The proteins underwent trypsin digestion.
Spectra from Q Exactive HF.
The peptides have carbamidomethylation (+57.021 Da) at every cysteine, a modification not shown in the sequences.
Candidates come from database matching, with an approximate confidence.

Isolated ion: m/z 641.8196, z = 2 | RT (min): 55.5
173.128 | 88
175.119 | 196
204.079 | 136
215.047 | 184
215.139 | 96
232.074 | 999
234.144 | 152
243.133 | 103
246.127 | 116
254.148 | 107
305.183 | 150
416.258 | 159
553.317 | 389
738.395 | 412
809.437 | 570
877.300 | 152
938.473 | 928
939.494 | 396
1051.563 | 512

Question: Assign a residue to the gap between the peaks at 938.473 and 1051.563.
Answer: Delta = 113.090; match: leucine or isoleucine (L/I) (residue mass 113.084).

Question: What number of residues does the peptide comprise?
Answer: Length: 12 residues.

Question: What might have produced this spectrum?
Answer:
#1 ACIEANAHGLAR, confident

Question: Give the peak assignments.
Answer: {"y1": 175.119, "y4": 416.258, "y5": 553.317, "y7": 738.395, "y8": 809.437, "y9": 938.473, "y10": 1051.563, "b2": 232.074, "a2": 204.079, "internal IE-CO": 215.139, "internal IE": 243.133}

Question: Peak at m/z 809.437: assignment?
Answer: The ion y8 gives the peak at m/z 809.437; it corresponds to the last 8 residues (ANAHGLAR), charge 1+.

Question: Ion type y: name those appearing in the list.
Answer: y1, y4, y5, y7, y8, y9 and y10.

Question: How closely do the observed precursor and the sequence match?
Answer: By calculation the m/z is 641.8197, which means an error of -0.1 ppm.